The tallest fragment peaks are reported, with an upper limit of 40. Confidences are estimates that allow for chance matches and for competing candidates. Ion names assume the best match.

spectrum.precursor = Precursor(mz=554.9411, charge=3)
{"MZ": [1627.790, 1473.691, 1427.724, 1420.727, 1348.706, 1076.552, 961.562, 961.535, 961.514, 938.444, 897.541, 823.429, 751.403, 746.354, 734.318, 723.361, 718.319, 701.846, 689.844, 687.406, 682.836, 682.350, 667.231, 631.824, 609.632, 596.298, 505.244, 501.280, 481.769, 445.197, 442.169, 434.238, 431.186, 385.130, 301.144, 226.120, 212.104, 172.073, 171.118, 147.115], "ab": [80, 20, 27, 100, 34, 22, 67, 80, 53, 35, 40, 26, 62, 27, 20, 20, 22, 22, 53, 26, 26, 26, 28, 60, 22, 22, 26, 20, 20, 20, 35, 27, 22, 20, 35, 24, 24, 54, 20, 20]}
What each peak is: y1 147.115, y6 751.403, y8 961.535, y9 1076.552, y10++ 596.298, y11++ 631.824, y12++ 682.350, y13 1420.727, y14++ 746.354, b2 172.073, y6-CH4SO 687.406, y8-CH4SO 897.541, y13-H2O++ 701.846, y14-H2O 1473.691
Best hit: GNAGTADDPLM[+15.9949]ESLKK
ID confidence: 0.99
Elemental formula: C68H115N19O27S | Order not fixed by the main ion series: G1-N2, P9-L10, M11-K15

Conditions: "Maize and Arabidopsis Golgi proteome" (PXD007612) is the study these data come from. Species listed for the study: Arabidopsis thaliana and Zea mays. Protein cleavage by trypsin. Instrument = TripleTOF 5600.